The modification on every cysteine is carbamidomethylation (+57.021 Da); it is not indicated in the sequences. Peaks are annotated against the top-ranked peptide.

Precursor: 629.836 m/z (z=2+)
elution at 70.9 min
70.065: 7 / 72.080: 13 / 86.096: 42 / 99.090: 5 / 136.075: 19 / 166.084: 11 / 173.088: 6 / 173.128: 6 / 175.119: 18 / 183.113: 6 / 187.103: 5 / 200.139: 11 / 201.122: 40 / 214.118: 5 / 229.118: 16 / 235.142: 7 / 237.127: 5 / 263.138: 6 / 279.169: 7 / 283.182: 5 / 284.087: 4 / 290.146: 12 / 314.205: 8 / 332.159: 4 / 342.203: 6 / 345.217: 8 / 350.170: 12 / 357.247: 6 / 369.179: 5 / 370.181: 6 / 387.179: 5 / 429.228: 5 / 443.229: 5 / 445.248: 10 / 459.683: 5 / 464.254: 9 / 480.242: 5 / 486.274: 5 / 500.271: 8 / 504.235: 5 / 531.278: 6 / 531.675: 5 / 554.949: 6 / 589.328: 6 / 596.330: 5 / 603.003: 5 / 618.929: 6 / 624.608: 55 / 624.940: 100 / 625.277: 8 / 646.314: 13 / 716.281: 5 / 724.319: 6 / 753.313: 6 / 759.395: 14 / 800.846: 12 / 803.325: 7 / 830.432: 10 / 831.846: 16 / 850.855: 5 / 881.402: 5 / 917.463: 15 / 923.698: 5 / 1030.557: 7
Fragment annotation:
  175.119 y1
  531.278 y5
  646.314 y6
  759.395 y7
  830.432 y8
  917.463 y9
  1030.557 y10
  229.118 b2
  342.203 b3
  429.228 b4
  500.271 b5
  443.229 y4-NH3
  201.122 a2
  314.205 a3
  86.096 imm. L/I
Peptide call: LDLSALDADGIR - 0.99
Monoisotopic mass: 1257.6565 Da; From protein: Preprotein translocase subunit TatC (tatC2, I3R115); Taxon: Haloferax mediterranei; Precursor neutral mass: 1257.657 Da; Stretches of unproven order: L1-D2, A8-I11

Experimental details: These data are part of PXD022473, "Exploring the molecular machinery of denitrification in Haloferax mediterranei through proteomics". The analysed material came from Haloferax mediterranei ATCC 33500. Sample conditions: strain: R-4 (ATCC 33500); material: membrane fraction (detergent micelles); genotype: wild type; treatment: anaerobic with 50 mM nitrate (denitrifying); time: 6 days anaerobic incubation; medium: 20% salt water with 0.5% yeast extract; extract: Triton X-100 solubilised membrane proteins; method: reversed-phase peptide LC, positive ESI QTOF, Auto MS/MS. Peptides were produced with trypsin as the protease. Which fragmentation method? CID.